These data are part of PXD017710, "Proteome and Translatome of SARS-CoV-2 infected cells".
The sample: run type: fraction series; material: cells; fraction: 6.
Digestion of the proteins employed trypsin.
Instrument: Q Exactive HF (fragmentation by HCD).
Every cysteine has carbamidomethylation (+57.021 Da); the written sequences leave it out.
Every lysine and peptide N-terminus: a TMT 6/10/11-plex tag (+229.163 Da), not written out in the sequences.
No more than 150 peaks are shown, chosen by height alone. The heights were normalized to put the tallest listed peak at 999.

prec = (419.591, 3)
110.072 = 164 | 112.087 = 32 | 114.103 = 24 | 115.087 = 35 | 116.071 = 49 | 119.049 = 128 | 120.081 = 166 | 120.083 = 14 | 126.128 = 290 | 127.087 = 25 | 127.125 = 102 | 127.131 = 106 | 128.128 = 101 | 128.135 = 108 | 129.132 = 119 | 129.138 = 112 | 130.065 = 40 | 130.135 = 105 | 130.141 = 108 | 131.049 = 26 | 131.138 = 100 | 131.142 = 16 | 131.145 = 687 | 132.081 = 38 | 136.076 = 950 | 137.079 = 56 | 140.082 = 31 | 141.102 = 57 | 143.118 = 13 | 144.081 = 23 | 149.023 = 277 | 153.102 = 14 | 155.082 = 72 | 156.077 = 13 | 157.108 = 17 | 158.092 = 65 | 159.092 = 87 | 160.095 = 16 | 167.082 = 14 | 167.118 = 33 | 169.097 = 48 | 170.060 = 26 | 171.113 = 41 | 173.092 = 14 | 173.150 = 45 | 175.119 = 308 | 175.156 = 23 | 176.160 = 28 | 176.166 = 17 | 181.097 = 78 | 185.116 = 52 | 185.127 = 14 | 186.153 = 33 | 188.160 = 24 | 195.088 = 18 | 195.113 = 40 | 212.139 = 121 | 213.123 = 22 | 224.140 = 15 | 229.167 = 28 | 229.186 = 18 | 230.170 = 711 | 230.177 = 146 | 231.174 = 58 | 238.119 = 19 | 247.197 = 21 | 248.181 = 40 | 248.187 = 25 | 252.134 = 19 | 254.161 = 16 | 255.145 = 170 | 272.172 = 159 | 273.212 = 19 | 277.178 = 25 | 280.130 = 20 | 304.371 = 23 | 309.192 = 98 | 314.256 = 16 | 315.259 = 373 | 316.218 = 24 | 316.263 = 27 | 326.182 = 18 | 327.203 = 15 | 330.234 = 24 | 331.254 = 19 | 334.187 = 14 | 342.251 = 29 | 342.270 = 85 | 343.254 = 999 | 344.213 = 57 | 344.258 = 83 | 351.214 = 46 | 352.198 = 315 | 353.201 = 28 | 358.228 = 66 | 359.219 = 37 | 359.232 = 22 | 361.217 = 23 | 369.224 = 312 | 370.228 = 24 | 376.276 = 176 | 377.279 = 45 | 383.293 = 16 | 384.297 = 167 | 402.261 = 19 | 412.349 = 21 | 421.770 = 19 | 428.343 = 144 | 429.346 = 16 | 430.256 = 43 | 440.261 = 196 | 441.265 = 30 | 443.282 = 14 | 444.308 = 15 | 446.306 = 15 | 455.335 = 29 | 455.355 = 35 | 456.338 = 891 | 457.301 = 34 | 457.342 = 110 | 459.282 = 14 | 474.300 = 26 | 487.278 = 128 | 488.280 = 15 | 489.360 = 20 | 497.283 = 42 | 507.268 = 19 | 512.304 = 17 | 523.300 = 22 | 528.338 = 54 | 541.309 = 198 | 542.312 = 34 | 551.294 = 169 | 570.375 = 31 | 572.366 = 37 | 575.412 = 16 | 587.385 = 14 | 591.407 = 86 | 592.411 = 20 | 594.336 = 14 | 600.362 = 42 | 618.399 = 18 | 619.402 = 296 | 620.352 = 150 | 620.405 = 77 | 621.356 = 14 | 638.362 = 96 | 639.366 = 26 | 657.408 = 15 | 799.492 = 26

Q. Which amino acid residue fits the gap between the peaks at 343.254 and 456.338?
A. The two peaks differ by 113.084; this matches leucine or isoleucine (L/I), residue mass 113.084.

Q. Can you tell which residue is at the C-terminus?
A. Arginine (R).

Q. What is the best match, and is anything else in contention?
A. IIYPTAPPR (prob. 99%)

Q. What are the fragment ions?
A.
  112.087 immonium R-NH3
  126.128 reporter
  127.125 reporter
  127.131 reporter
  128.128 reporter
  128.135 reporter
  129.132 reporter
  129.138 reporter
  130.135 reporter
  130.141 reporter
  131.138 reporter
  131.142 reporter
  131.145 reporter
  136.076 immonium Y
  137.079 immonium Y isotope
  141.102 internal AP-CO
  155.082 internal TA-H2O
  157.108 y1-H2O+
  158.092 y1-NH3+
  167.118 internal PP-CO
  169.097 internal AP
  173.092 internal TA
  175.119 y1+
  185.116 y3++
  195.113 internal PP
  230.170 tag ion
  231.174 tag ion isotope
  254.161 y2-H2O+
  255.145 y2-NH3+
  272.172 y2+
  315.259 a1+
  316.263 a1+ isotope
  343.254 b1+
  344.258 b1+ isotope
  351.214 y3-H2O+
  352.198 y3-NH3+
  353.201 y3-NH3+ isotope
  369.224 y3+
  370.228 y3+ isotope
  428.343 a2+
  429.346 a2+ isotope
  440.261 y4+
  441.265 y4+ isotope
  456.338 b2+
  457.342 b2+ isotope
  523.300 y5-H2O+
  541.309 y5+
  542.312 y5+ isotope
  591.407 a3+
  592.411 a3+ isotope
  619.402 b3+
  620.352 y6-H2O+
  620.405 b3+ isotope
  621.356 y6-H2O+ isotope
  638.362 y6+
  639.366 y6+ isotope
  799.492 b5-H2O+

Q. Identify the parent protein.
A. Lysophospholipase-like protein 1 (LYPLAL1, Q5VWZ2), residues 56 to 64.